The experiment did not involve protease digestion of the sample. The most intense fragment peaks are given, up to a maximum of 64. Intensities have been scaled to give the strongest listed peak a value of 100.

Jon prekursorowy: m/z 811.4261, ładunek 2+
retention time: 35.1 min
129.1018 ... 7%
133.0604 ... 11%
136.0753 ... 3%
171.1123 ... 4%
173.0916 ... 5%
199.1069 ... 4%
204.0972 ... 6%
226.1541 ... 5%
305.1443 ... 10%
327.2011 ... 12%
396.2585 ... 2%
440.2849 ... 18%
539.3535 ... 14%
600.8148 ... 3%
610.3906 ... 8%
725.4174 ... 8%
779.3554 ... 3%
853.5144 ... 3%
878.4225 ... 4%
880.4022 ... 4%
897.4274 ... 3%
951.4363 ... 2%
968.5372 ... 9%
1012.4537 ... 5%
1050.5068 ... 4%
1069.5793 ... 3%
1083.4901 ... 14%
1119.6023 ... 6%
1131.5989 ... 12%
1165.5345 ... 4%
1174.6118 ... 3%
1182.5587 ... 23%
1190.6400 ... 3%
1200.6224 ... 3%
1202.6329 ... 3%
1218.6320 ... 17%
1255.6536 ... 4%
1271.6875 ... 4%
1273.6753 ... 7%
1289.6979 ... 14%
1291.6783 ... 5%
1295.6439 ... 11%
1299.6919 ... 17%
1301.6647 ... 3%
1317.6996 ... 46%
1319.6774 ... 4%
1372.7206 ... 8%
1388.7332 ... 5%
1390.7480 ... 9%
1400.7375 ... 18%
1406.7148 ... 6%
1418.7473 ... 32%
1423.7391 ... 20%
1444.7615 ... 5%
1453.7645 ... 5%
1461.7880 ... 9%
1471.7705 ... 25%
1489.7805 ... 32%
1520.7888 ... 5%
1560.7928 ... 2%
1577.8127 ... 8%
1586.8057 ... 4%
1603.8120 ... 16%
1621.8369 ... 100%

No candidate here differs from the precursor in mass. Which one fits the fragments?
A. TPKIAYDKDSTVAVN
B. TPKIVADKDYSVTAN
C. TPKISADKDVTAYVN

B.

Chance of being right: 0.99
Peaks accounted for: 1621.8369 is precursor, 1317.6996 is b12, 1418.7473 is b13, 1489.7805 is b14, 1471.7705 is b14-H2O, 1182.5587 is y11, 1423.7391 is y13, 1400.7375 is b13-H2O, 440.2849 is b4, 1218.6320 is b11, 1299.6919 is b12-H2O, 1083.4901 is y10, 539.3535 is b5, 1289.6979 is a12, 1131.5989 is b10, 327.2011 is b3, 1295.6439 is y12, 133.0604 is y1, 305.1443 is y3, 968.5372 is b9, 1390.7480 is a13, 1461.7880 is a14, 610.3906 is b6, 725.4174 is b7, 204.0972 is y2, 1406.7148 is y13-NH3, 1520.7888 is y14, 1012.4537 is y9, 226.1541 is PK internal, 173.0916 is TA internal, 199.1069 is b2, 1165.5345 is y11-NH3, 880.4022 is y8-NH3, 171.1123 is a2, 600.8148 is b11-H2O++, 1200.6224 is b11-H2O, 853.5144 is b8, 897.4274 is y8, 1190.6400 is a11, 136.0753 is immonium Y